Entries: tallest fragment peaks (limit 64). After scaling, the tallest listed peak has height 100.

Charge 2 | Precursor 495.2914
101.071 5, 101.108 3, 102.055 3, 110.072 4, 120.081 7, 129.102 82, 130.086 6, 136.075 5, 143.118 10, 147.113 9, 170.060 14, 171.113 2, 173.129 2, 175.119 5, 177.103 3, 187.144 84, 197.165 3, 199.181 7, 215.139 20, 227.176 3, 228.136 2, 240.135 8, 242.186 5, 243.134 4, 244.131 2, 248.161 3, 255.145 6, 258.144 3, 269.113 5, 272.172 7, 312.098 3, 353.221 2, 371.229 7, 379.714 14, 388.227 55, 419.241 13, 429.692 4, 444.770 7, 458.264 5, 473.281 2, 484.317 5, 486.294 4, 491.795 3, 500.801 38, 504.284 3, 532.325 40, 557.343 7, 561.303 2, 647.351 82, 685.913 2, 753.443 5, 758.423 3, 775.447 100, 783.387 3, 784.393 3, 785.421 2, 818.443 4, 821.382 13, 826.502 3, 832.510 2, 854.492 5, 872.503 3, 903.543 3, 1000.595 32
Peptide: TIKDIFPR
Reliability: strong, 90%
Chemical formula: C46H76N12O12; Mass error: -2.3 ppm; Explained intensity: 58%; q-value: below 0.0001; Protein match: Isoleucine--tRNA ligase (ileS, F0REU4); Species: Cellulophaga lytica
Peak annotations: {"101.108": "immonium K", "120.081": "immonium F", "175.119": "y1+", "187.144": "a2+", "215.139": "b2+", "242.186": "int IK", "244.131": "int KD", "255.145": "y2-NH3+", "272.172": "y2+", "379.714": "y6-NH3++", "388.227": "y6++", "419.241": "y3+", "444.770": "y7++", "458.264": "b4+", "504.284": "int KDIF", "532.325": "y4+", "647.351": "y5+", "758.423": "y6-NH3+", "775.447": "y6+"}
Further peaks fit a co-eluting peptide: LEKIPALRPAFTK (3+), giving y1+ 147.113, b2+ 243.134, y2+ 248.161, b3+ 371.229, b4+ 484.317, y7+ 832.510, y8+ 903.543, y9+ 1000.595

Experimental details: Species in the dataset: Cellulophaga lytica and Pseudosulfitobacter pseudonitzschiae. Conditions of this sample: material: cells from agar colonies; medium: RMAR agar (1.2% agar). Digestion was done with trypsin. The instrument in this experiment was Orbitrap Exploris 480; ions were fragmented by HCD.